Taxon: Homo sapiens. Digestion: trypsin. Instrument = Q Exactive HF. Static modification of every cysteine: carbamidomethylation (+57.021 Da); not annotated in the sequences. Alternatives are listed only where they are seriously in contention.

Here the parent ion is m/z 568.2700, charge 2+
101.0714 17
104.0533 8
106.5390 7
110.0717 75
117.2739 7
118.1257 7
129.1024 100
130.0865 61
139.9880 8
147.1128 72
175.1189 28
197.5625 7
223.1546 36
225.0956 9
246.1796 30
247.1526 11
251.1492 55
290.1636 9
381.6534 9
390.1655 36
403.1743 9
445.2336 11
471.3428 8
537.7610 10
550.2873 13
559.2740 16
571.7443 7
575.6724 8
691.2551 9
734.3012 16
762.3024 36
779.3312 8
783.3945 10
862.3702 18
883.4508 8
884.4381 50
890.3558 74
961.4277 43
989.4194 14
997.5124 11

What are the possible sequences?
1. MDRQCAQVK [0.99]

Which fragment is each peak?
Imm-Q at 101.0714; Imm-M at 104.0533; y1-H2O+ at 129.1024; y1-NH3+ at 130.0865; y1+ at 147.1128; y2+ at 246.1796; b6++ at 381.6534; b3+ at 403.1743; y7++ at 445.2336; b5+ at 691.2551; a6+ at 734.3012; b6+ at 762.3024; b7+ at 890.3558; a8+ at 961.4277; b8+ at 989.4194